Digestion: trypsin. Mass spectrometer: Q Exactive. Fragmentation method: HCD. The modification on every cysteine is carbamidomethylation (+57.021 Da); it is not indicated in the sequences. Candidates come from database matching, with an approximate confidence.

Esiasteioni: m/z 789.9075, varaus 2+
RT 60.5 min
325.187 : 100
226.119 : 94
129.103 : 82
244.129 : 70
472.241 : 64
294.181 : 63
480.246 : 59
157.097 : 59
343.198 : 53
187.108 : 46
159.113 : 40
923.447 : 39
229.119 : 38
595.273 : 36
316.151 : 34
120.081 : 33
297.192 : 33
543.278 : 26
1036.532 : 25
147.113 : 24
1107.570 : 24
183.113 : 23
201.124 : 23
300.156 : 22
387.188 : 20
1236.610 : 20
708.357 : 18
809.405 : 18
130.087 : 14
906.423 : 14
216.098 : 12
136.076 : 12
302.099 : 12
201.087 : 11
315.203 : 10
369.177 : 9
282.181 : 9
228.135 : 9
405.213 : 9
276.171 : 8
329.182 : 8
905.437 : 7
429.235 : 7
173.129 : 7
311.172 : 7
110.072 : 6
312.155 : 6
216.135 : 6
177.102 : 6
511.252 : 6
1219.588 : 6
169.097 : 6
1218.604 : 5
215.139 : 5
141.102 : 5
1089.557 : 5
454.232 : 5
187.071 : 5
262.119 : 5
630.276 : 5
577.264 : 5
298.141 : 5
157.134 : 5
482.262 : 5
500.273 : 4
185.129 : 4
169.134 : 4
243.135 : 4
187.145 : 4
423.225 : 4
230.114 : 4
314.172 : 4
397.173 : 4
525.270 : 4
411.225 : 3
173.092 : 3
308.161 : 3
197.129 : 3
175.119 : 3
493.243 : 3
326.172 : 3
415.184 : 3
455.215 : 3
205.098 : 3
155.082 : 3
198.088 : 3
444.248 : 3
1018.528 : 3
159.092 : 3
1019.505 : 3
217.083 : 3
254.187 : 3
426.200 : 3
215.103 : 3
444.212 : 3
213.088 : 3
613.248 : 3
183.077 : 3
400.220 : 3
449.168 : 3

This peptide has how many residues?
A total of 14 residues.

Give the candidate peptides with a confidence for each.
(+43.01)-LSVEALNTLDGEFK
Est. probability: 0.90
Alternative assignments: none close

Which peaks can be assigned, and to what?
120.081 -> Imm-F, 129.103 -> a_1, 130.087 -> y_1-NH3, 147.113 -> y_1, 157.097 -> b_1, 157.134 -> int AL-CO, 159.113 -> int SV-CO, 169.097 -> int SV-H2O, 173.092 -> int EA-CO, 183.077 -> int EA-H2O, 185.129 -> int AL, 187.071 -> int GE, 187.108 -> int SV, 187.145 -> int TL-CO, 197.129 -> int TL-H2O, 198.088 -> int NT-H2O, 201.087 -> int EA, 201.124 -> int VE-CO, 215.139 -> int TL, 216.098 -> int NT, 216.135 -> a_2, 226.119 -> b_2-H2O, 228.135 -> int LN, 229.119 -> int VE, 244.129 -> b_2, 276.171 -> y_2-H2O, 294.181 -> y_2, 298.141 -> int SVE-H2O, 300.156 -> int VEA, 302.099 -> int DGE, 311.172 -> int LNT-H2O, 314.172 -> int EAL, 315.203 -> a_3, 316.151 -> int SVE, 325.187 -> b_3-H2O, 329.182 -> int LNT, 343.198 -> b_3, 387.188 -> int SVEA, 400.220 -> int ALNT, 405.213 -> y_3-H2O, 415.184 -> int LDGE, 423.225 -> y_3, 444.212 -> int NTLD, 444.248 -> a_4, 449.168 -> int DGEF, 454.232 -> b_4-H2O, 472.241 -> b_4, 480.246 -> y_4, 525.270 -> b_5-H2O, 543.278 -> b_5, 577.264 -> y_5-H2O, 595.273 -> y_5, 708.357 -> y_6, 809.405 -> y_7, 905.437 -> y_8-H2O, 906.423 -> y_8-NH3, 923.447 -> y_8, 1018.528 -> y_9-H2O, 1019.505 -> y_9-NH3, 1036.532 -> y_9, 1089.557 -> y_10-H2O, 1107.570 -> y_10, 1218.604 -> y_11-H2O, 1219.588 -> y_11-NH3, 1236.610 -> y_11

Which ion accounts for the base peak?
m/z: 325.187 | Ion: b_3-H2O | Description: the first 3 residues (LSV), charge 1+ after loss of water